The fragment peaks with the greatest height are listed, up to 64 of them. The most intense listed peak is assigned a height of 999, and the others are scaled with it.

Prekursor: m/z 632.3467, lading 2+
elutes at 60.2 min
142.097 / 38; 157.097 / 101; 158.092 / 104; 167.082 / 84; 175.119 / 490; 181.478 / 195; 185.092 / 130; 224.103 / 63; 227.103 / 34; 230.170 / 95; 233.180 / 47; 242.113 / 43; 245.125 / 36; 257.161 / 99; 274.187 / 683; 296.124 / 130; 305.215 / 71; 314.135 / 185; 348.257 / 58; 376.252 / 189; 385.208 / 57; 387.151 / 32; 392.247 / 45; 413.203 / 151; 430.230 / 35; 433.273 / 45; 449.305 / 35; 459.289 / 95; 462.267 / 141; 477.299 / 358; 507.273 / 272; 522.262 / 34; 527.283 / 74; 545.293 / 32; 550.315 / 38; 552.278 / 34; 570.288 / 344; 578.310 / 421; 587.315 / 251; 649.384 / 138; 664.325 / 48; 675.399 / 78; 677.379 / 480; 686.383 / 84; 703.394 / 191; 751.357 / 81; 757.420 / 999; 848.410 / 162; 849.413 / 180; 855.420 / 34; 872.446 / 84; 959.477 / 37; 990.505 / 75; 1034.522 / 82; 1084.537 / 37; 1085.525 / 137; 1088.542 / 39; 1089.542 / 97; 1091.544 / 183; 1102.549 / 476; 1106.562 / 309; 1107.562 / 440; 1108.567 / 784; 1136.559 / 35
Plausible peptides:
1. (+304.21)-SDAVPSEVR (confidence 99%)
Modifications: a TMTpro tag on the N-terminus | Molecular formula: C47[13C]7H91N13[15N]2O19 | Bonds covered: 6 of 8 | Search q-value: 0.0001 | Measured neutral mass: 1262.679 Da
Peak labels:
y1 175.119
y2 274.187
y5 587.315
y6 686.383
y7 757.420
y8 872.446
b1 392.247
b2 507.273
b3 578.310
b4 677.379
b7 990.505
y1-NH3 158.092
y2-NH3 257.161
y5-NH3 570.288
y8-NH3 855.420
a3 550.315
a4 649.384
int. PS-CO 157.097
int. PS-H2O 167.082
int. PS 185.092
int. PSE-H2O 296.124
int. PSE 314.135
int. VPSE 413.203
cleaved tag 305.215

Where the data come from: Organisms in this study: Homo sapiens and Mus musculus. Recorded for this sample: run type: fraction series; material: hippocampus; tmt channels: wild type and Crbn knockout mice (4 each); fraction: 7. Enzymatic digestion was performed using trypsin. Instrument: Orbitrap Eclipse; fragmentation: HCD.